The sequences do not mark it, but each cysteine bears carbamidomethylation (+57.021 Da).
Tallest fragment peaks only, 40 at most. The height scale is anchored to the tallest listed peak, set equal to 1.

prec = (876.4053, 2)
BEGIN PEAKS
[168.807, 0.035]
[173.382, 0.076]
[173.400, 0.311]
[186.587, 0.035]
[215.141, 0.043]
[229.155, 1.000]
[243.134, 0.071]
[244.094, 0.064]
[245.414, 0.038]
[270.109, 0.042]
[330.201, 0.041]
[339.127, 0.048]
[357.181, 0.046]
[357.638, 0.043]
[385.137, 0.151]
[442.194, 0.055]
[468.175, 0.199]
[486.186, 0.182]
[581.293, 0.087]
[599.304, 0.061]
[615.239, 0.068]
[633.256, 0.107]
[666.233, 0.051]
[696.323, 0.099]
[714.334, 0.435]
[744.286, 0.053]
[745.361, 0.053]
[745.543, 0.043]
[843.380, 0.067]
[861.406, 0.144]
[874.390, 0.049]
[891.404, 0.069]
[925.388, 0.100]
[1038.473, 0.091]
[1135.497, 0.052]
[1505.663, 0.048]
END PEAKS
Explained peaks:
y2 229.155
y7 714.334
int. PGDDT 486.186
int. PGDD 385.137
y8 861.406
y7-H2O 696.323
b8 1038.473
b5-H2O 581.293
b2 243.134
b7 891.404
y8-H2O 843.380
int. NE 244.094
b5 599.304
y10-H2O 1135.497
b7-NH3 874.390
b13-H2O 1505.663
a2 215.141
int. PGD 270.109
y3 330.201
Sequences that fit:
1. ELLNEYEFPGDDTPI (very likely)
Elemental formula: C79H114N16O29
Taxon: Ferrimicrobium acidiphilum
Measured neutral mass: 1750.796 Da

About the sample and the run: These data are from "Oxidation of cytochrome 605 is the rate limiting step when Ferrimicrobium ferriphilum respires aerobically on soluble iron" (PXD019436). Origin (species): Ferrimicrobium acidiphilum DSM 19497. Conditions of this sample: run type: fraction series; strain: DSM 19497; material: cells; fraction: basic reverse phase fraction 05. Proteins were proteolysed with trypsin. The instrument in this experiment was Orbitrap Fusion; ions were fragmented by HCD.